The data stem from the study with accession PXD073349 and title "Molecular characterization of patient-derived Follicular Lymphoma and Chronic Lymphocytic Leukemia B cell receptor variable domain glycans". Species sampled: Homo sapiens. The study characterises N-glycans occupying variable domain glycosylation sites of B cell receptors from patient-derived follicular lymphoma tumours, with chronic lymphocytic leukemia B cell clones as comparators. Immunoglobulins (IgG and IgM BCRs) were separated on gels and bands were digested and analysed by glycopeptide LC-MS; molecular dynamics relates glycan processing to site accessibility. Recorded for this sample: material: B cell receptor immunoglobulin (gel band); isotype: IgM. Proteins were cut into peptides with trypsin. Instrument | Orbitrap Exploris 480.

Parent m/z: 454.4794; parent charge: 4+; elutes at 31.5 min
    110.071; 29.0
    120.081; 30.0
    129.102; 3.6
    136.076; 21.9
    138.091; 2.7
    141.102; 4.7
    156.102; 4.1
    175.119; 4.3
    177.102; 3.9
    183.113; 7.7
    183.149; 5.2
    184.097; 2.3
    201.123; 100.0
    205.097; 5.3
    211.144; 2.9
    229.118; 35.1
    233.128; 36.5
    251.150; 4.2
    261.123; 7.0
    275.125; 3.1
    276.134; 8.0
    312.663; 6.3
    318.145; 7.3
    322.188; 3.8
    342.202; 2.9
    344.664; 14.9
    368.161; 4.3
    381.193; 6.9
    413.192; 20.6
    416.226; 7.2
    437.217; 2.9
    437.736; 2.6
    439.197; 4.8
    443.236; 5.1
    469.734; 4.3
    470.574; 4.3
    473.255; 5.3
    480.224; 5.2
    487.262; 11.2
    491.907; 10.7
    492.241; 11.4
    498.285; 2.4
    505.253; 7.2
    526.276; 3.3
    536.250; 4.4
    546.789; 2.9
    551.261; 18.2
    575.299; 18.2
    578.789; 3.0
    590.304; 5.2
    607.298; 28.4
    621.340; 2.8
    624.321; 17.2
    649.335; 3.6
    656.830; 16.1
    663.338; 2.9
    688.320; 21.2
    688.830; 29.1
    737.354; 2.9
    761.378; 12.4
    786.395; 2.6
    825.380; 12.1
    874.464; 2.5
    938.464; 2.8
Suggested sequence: DLLPYGFAIHHAGM[+15.9949]TR, 99%
Modified residues: oxidation on M14
Formula: C82H123N23O22S
Matched intensity: 92%
Backbone bonds with an ion: 12 of 15
Species: Homo sapiens
Explained peaks:
* 201.123 = a2
* 233.128 = int(PY-28)
* 229.118 = b2
* 120.081 = Imm-F
* 688.830 = y12^2
* 110.071 = Imm-H
* 607.298 = y11^2
* 136.076 = Imm-Y
* 688.320 = y6
* 413.192 = y7^2
* 551.261 = y5
* 575.299 = y11-64^2
* 624.321 = y6-64
* 656.830 = y12-64^2
* 344.664 = y6^2
* 761.378 = y7-64
* 825.380 = y7
* 492.241 = y13^3 M+1
* 487.262 = y5-64
* 491.907 = y13^3
* 276.134 = y5^2
* 318.145 = int(PYG)
* 505.253 = y9^2
* 416.226 = y4-64
* 261.123 = int(PY)
* 381.193 = y7-64^2
* 312.663 = y6-64^2
* 205.097 = int(GF)
* 473.255 = y9-64^2
* 183.149 = int(LP-28)
* 480.224 = y4
* 439.197 = int(YGFA)
* 536.250 = int(PYGFA)
* 368.161 = int(YGF)
* 469.734 = y8^2
* 175.119 = y1
* 251.150 = int(IH)
* 177.102 = int(GF-28)
* 322.188 = int(AIH)
* 649.335 = int(PYGFAI)
* 275.125 = int(HH)
* 578.789 = y10^2
* 342.202 = b3
* 737.354 = y13^2
* 211.144 = int(LP)
* 546.789 = y10-64^2
* 938.464 = y8
* 437.736 = y8-64^2
* 874.464 = y8-64